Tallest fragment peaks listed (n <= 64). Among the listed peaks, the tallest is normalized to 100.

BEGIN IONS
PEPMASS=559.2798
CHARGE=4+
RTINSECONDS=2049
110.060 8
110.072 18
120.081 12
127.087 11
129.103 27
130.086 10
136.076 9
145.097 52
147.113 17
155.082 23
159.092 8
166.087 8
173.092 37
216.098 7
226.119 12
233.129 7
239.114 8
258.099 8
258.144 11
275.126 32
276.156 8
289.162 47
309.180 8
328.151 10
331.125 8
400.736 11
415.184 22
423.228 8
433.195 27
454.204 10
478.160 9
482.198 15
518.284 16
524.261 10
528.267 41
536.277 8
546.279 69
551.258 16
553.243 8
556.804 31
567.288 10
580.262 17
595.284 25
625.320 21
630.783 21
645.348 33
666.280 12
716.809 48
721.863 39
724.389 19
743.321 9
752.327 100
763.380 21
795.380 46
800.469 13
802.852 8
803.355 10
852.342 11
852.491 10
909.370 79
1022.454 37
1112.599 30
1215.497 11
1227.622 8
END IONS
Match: HHASLVM[+15.9949]SQDPYKVTTFEK (prob. 0.99)
Modifications: oxidation on M7
Monoisotopic mass: 2233.0838 Da
Source protein: Guanine nucleotide-binding protein subunit alpha-15 (GNA15, P30679)
Location: 111-129
Precursor neutral mass: 2233.090 Da
Order not fixed by the main ion series: A3-S4, S8-Q9, P11-Y12
Labelled peaks:
110.072 → immonium H
120.081 → immonium F
129.103 → y1-H2O
130.086 → y1-NH3
136.076 → immonium Y
147.113 → y1
216.098 → int(SQ)
258.144 → y2-H2O
275.126 → b2
276.156 → y2
328.151 → b3-H2O
331.125 → int(SQD)
415.184 → b4-H2O
423.228 → y3
433.195 → b4
478.160 → int(M[+15.9949]SQD)
518.284 → a5
528.267 → b5-H2O
546.279 → b5
553.243 → b10-NH3++
556.804 → y9++
625.320 → y5
645.348 → b6
721.863 → y12++
724.389 → y6
763.380 → y13-CH4SO++
795.380 → y13++
852.491 → y7
1112.599 → y9
1227.622 → y10

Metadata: The biological material was derived from Homo sapiens. The digesting enzyme was trypsin. Fragmentation: HCD.